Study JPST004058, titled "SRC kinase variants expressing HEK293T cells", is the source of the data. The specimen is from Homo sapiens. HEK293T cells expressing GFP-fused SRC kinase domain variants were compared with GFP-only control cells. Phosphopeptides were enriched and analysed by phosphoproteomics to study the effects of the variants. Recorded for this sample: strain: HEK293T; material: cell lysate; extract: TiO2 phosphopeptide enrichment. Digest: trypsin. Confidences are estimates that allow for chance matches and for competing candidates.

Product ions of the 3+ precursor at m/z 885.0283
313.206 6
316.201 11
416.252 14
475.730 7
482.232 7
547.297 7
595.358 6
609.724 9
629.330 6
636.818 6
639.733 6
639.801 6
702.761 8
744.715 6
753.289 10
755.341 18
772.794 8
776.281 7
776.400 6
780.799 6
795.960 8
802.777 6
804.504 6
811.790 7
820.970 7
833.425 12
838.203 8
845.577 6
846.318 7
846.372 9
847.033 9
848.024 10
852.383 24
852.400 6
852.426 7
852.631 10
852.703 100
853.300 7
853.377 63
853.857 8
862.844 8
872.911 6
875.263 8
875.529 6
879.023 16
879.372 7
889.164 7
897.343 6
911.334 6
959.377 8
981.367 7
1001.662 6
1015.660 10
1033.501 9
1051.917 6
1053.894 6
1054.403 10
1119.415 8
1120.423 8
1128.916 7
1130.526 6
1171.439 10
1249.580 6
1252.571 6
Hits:
1) RRAS[+79.9663]WAS[+79.9663]ENGETDAEGTQMTPAK, high
Mods: phosphorylation on S4 and phosphorylation on S7 | Intensity explained: 27% | Backbone bonds with an ion: 11 of 22 | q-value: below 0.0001 | Protein match: General transcription factor 3C polypeptide 1 (GTF3C1, Q12789) | Species: Homo sapiens | Observed mass: 2652.063 Da | Order not fixed by the main ion series: A3-S4, W5-N9, G10-E11, T17-Q18, T20-K23
Identified fragments:
313.206 6 b2
316.201 11 ?
416.252 14 y4
475.730 7 ?
482.232 7 ?
547.297 7 y5
595.358 6 ?
609.724 9 b9²⁺
629.330 6 ?
636.818 6 ?
639.733 6 ?
639.801 6 ?
702.761 8 b11²⁺
744.715 6 ?
753.289 10 b12²⁺
755.341 18 ?
772.794 8 ?
776.281 7 ?
776.400 6 y7
780.799 6 ?
795.960 8 ?
802.777 6 ?
804.504 6 ?
811.790 7 ?
820.970 7 ?
833.425 12 y8
838.203 8 ?
845.577 6 ?
846.318 7 b14²⁺
846.372 9 ?
847.033 9 ?
848.024 10 ?
852.383 24 prec-H3PO4³⁺
852.400 6 ?
852.426 7 ?
852.631 10 ?
852.703 100 ?
853.300 7 ?
853.377 63 ?
853.857 8 ?
862.844 8 ?
872.911 6 ?
875.263 8 ?
875.529 6 ?
879.023 16 prec-H2O³⁺
879.372 7 ?
889.164 7 ?
897.343 6 ?
911.334 6 ?
959.377 8 ?
981.367 7 b17-NH3²⁺
1001.662 6 ?
1015.660 10 ?
1033.501 9 y10
1051.917 6 y19²⁺
1053.894 6 b18²⁺
1054.403 10 b18²⁺+i
1119.415 8 b19²⁺
1120.423 8 ?
1128.916 7 ?
1130.526 6 y11-H2O
1171.439 10 ?
1249.580 6 y12
1252.571 6 ?